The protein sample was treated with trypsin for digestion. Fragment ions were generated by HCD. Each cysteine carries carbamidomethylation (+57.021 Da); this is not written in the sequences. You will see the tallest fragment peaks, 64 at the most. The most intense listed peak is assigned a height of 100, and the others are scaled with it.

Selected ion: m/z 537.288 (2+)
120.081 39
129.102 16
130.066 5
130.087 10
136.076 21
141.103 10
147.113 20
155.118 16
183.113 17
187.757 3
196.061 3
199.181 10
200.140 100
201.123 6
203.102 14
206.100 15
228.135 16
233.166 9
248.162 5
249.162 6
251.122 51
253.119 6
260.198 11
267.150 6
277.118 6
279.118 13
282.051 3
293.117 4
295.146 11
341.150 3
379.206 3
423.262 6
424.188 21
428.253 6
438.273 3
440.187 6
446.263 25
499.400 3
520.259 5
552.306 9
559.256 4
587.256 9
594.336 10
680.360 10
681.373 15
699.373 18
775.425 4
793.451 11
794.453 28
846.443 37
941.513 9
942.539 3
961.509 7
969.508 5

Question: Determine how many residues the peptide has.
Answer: Residues: 8.

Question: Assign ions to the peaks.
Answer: 120.08 (F immonium) | 129.10 (y1-H2O+) | 130.09 (y1-NH3+) | 136.08 (Y immonium) | 147.11 (y1+) | 200.14 (a2+) | 228.14 (b2+) | 260.20 (y2+) | 267.15 (int. FF-CO) | 277.12 (int. FE) | 293.12 (int. EY) | 295.15 (int. FF) | 423.26 (y3+) | 424.19 (int. FFE) | 440.19 (int. FEY) | 552.31 (y4+) | 587.26 (int. FFEY) | 699.37 (y5+) | 846.44 (y6+) | 941.51 (y7-H2O+)

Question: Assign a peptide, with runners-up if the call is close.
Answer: NIFFEYIK
Certainty: 99%

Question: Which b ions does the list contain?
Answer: b2.

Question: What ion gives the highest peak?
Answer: What appears at m/z 200.140 is a2+, namely the first 2 residues (NI), charge 1+, minus CO.